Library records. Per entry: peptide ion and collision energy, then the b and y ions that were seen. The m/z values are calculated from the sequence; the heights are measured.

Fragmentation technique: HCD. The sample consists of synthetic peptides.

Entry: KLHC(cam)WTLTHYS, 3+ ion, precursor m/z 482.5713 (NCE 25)
	106.050, 100% = y1
	242.186, 9% = b2
	269.113, 51% = y2
	270.142, 9% = b4^2+
	310.656, 7% = y5^2+
	361.179, 9% = y6^2+
	363.181, 51% = b5^2+
	379.245, 31% = b3
	406.172, 16% = y3
	413.705, 51% = b6^2+
	454.219, 11% = y7^2+
	470.247, 24% = b7^2+
	507.220, 40% = y4
	520.771, 7% = b8^2+
	534.234, 31% = y8^2+
	539.276, 13% = b4
	589.300, 93% = b9^2+
	602.764, 11% = y9^2+
	620.304, 58% = y5
	659.306, 22% = y10^2+
	670.832, 9% = b10^2+
	721.352, 53% = y6
	725.355, 4% = b5
	826.403, 4% = b6
	907.431, 7% = y7
	1040.535, 7% = b8

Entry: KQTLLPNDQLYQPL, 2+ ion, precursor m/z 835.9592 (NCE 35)
	132.102, 6% = y1
	229.155, 100% = y2
	257.161, 3% = b2
	358.208, 3% = b3
	471.293, 7% = b4
	576.325, 1% = b10^2+
	584.377, 23% = b5
	795.472, 2% = b7
	910.499, 4% = b8
	1038.558, 8% = b9
	1151.642, 8% = b10
	1314.705, 3% = b11
	1442.764, 2% = b12

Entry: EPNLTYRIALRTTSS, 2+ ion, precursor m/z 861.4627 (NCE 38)
	106.050, 2% = y1
	193.082, 10% = y2
	227.103, 10% = b2
	294.130, 2% = y3
	341.146, 12% = b3
	454.230, 3% = b4
	551.278, 7% = y5
	584.328, 5% = y10^2+
	664.362, 16% = y6
	691.394, 5% = y12^2+
	735.400, 23% = y7
	796.941, 100% = y14^2+
	808.941, 17% = b14^2+
	848.484, 27% = y8

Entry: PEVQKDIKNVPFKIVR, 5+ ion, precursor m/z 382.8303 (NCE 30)
	175.119, 34% = y1
	194.139, 8% = y3^2+
	227.103, 56% = b2
	253.834, 11% = y6^3+
	258.187, 5% = y4^2+
	274.187, 58% = y2
	326.171, 23% = b3
	331.721, 14% = y5^2+
	349.179, 33% = b6^2+
	351.529, 8% = b9^3+
	367.569, 3% = y9^3+
	380.247, 100% = y6^2+
	387.271, 87% = y3
	405.264, 13% = y10^3+
	405.721, 3% = b7^2+
	416.903, 3% = b11^3+
	429.782, 7% = y7^2+
	443.606, 4% = y11^3+
	454.230, 17% = b4
	469.769, 13% = b8^2+
	486.305, 8% = y12^3+
	486.803, 8% = y8^2+
	515.366, 69% = y4
	526.790, 13% = b9^2+
	550.851, 22% = y9^2+
	576.325, 8% = b10^2+
	662.435, 58% = y5
	697.352, 7% = b6
	698.385, 4% = b12^2+
	759.488, 49% = y6
	810.436, 6% = b7
	972.599, 4% = y8

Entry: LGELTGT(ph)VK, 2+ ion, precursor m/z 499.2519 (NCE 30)
	147.113, 14% = y1
	171.113, 68% = b2
	246.181, 12% = y2
	293.136, 7% = y5^2+
	300.155, 77% = b3
	413.239, 10% = b4
	427.195, 3% = y3
	484.217, 19% = y4
	585.264, 64% = y5
	698.348, 49% = y6
	827.391, 20% = y7
	884.412, 100% = y8

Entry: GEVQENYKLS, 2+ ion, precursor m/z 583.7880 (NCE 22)
	187.071, 47% = b2
	219.134, 40% = y2
	286.140, 28% = b3
	347.229, 33% = y3
	414.198, 10% = b4
	441.222, 26% = y7^2+
	474.725, 24% = b8^2+
	490.756, 100% = y8^2+
	531.267, 64% = b9^2+
	543.241, 19% = b5
	624.335, 22% = y5
	657.284, 14% = b6
	753.378, 75% = y6
	820.347, 31% = b7
	881.436, 94% = y7
	948.442, 60% = b8
	980.505, 37% = y8
	1061.526, 28% = b9

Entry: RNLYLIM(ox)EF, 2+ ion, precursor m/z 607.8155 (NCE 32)
	166.086, 31% = y1
	271.151, 2% = b2
	274.153, 2% = b4^2+
	295.129, 4% = y2
	330.695, 3% = b5^2+
	384.235, 7% = b3
	387.237, 4% = b6^2+
	442.164, 19% = y3
	460.755, 3% = b7^2+
	547.299, 31% = b4
	555.248, 2% = y4
	660.383, 92% = b5
	773.467, 100% = b6
	920.502, 29% = b7
	1049.545, 11% = b8

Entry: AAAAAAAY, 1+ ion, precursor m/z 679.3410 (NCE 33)
	143.081, 14% = b2
	182.081, 7% = y1
	214.119, 62% = b3
	253.118, 8% = y2
	285.156, 85% = b4
	324.155, 3% = y3
	356.193, 100% = b5
	427.230, 73% = b6
	498.267, 9% = b7